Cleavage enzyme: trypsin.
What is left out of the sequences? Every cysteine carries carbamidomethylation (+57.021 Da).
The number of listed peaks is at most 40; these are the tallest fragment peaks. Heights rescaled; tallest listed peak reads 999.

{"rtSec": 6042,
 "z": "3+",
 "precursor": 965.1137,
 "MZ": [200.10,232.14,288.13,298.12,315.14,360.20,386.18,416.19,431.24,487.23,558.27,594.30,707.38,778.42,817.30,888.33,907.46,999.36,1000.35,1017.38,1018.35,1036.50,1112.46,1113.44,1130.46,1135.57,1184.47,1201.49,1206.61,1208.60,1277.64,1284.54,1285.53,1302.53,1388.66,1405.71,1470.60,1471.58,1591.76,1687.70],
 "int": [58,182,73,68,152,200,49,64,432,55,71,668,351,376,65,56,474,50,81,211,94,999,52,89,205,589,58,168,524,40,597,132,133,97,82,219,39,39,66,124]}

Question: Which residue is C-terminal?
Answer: Arginine [R].

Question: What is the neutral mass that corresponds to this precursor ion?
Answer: The value is 2892.319 Da, the product of (m/z − 1.00728) and 3.

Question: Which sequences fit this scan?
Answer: NASQGDDEAEIATWQAAVEEALYAQGR
P(correct): 99%

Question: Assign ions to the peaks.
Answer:
m/z 232.14: y2
m/z 360.20: y3
m/z 431.24: y4
m/z 594.30: y5
m/z 707.38: y6
m/z 778.42: y7
m/z 907.46: y8
m/z 1036.50: y9
m/z 1135.57: y10
m/z 1206.61: y11
m/z 1277.64: y12
m/z 1405.71: y13
m/z 817.30: b8
m/z 888.33: b9
m/z 1017.38: b10
m/z 1130.46: b11
m/z 1201.49: b12
m/z 1302.53: b13
m/z 999.36: b10-18
m/z 1000.35: b10-17
m/z 1184.47: b12-17
m/z 1284.54: b13-18
m/z 1471.58: b14-17
m/z 200.10: int(QA)
m/z 288.13: int(TW)
m/z 315.14: int(WQ)
m/z 386.18: int(WQA)
m/z 416.19: int(TWQ)
m/z 487.23: int(ATWQ)

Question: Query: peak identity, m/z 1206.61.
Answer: The peak at m/z 1206.61 is the ion y11, which here means the last 11 residues (AVEEALYAQGR), charge 1+.

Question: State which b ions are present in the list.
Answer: b8, b9, b10, b11, b12 and b13.

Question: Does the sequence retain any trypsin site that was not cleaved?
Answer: It has none.